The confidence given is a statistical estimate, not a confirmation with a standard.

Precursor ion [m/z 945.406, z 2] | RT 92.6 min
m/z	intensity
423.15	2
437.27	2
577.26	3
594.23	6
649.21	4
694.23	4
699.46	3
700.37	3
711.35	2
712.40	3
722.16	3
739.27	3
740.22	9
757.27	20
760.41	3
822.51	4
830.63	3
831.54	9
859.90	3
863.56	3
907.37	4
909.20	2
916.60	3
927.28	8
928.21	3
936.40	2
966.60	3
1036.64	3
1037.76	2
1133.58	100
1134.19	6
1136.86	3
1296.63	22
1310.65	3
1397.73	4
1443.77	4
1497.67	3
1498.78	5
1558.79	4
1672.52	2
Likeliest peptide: GNC(cam)DFYPEFENEAVAK (confidence 0.99)
Elemental formula: C83H116N20O29S; Theoretical neutral mass: 1888.7938 Da; Intensity explained: 66%; Bonds covered: 7 of 15; Organism: Staphylococcus aureus; Precursor neutral mass: 1888.797 Da; Stretches of unproven order: G1-N2, E8-F9, E10-K16
Matched peaks:
m/z 760.41: y_7
m/z 1036.64: y_9
m/z 1133.58: y_10
m/z 1296.63: y_11
m/z 1443.77: y_12
m/z 1558.79: y_13
m/z 859.90: y_14^2
m/z 594.23: b_5
m/z 757.27: b_6
m/z 577.26: b_5-17
m/z 739.27: b_6-18
m/z 740.22: b_6-17
m/z 936.40: prec-18^2
m/z 1037.76: y_9 iso1

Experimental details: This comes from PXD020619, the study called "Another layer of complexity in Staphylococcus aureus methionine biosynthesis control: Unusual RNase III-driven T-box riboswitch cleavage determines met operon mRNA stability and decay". The sample was taken from Staphylococcus aureus subsp. aureus str. Newman. Proteins were digested with trypsin. These are CID spectra. Expect fragment mass errors of up to 0.5 m/z.